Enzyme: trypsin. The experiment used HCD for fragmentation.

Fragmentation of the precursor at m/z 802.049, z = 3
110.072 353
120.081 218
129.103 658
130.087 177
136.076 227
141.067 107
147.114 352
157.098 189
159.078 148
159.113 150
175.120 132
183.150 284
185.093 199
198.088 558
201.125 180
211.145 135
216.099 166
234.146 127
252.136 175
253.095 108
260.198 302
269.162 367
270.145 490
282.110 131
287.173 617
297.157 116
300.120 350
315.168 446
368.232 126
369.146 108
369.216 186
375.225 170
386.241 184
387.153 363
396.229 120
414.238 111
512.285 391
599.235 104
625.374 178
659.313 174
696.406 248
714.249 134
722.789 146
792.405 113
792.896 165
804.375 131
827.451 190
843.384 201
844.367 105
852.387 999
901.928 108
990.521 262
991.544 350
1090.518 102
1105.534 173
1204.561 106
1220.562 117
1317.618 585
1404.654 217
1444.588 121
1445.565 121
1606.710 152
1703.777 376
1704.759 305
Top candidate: GTGVVTSVPSDSPDDYMALHDLK
ID confidence: near certain, 99%
Modifications: none | Formula: C103H162N26O38S | Explained intensity: 71% | Bonds covered: 19 of 22 | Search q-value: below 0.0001 | Observed mass: 2403.125 Da
Identified fragments: {"147.114": "y(1) +K", "260.198": "y(2) +L", "375.225": "y(3) +D", "512.285": "y(4) +H", "625.374": "y(5) +L", "696.406": "y(6) +A", "827.451": "y(7) +M", "990.521": "y(8) +Y", "1105.534": "y(9) +D", "1220.562": "y(10) +D", "1317.618": "y(11) +P", "659.313": "y(11)^2", "1404.654": "y(12) +S", "1606.710": "y(14) +SD", "1703.777": "y(15) +P", "852.387": "y(15)^2", "901.928": "y(16)^2 +V", "159.078": "b(2) +GT", "216.099": "b(3) +G", "315.168": "b(4) +V", "414.238": "b(5) +V", "129.103": "y(1)-18", "130.087": "y(1)-17", "843.384": "y(15)-18^2", "141.067": "b(2)-18", "198.088": "b(3)-18", "297.157": "b(4)-18", "396.229": "b(5)-18", "287.173": "a(4)", "386.241": "a(5)", "157.098": "int GV", "185.093": "int PS", "201.125": "int VT", "253.095": "int HD", "282.110": "int PSD-18", "300.120": "int PSD", "387.153": "int PSDS", "599.235": "int PSDSPD", "110.072": "imm. H", "136.076": "imm. Y"}